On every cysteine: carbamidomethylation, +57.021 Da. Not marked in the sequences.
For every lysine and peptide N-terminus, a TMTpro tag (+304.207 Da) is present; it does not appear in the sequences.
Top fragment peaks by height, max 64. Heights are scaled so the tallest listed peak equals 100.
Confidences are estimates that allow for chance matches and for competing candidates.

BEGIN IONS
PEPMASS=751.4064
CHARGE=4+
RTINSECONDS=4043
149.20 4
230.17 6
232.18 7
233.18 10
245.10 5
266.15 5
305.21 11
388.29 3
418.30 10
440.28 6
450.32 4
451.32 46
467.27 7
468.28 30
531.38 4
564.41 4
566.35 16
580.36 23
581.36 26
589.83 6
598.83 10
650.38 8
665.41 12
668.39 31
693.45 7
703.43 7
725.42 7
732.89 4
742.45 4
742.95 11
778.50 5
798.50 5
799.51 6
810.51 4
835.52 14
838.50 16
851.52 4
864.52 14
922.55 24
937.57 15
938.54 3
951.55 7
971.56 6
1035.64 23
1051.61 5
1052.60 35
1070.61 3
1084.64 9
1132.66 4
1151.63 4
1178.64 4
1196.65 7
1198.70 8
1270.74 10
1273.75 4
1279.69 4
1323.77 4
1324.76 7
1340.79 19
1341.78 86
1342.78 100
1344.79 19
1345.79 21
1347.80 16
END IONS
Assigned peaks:
305.21  whole tag
440.28  a1
451.32  y1
468.28  b1
580.36  y2
581.36  b2
589.83  y8-H2O^2
598.83  y8^2
650.38  b3-H2O
668.39  b3
693.45  y3
851.52  y5
864.52  b5
951.55  b6
1132.66  y8-CH4SO
1151.63  b8
1178.64  y8-H2O
1196.65  y8
1279.69  b10
Best match: YLSPVSAEGAQGGTIAPM[Oxidation]TGTIEK, probability 99%
Molecular formula: C119[13C]14H218N28[15N]4O43S | Theoretical neutral mass: 3001.5927 Da | Mass error: +1.3 ppm | Matched intensity: 30% | Cleavages seen: 12 of 23 | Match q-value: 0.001 | Taxon: Mus musculus | Observed mass: 3001.596 Da
Probably mixed in: YLSGLVDK, 2+, precursor 751.96. Ions: y2 566.35, y3 665.41, b4 725.42, y4 778.50, y5 835.52, b5 838.50, y6 922.55, b6 937.57, y7 1035.64, b7 1052.60

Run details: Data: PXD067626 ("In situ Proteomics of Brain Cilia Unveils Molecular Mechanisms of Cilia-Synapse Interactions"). Organism: Mus musculus. The sample was digested using trypsin. The method of fragmentation was HCD.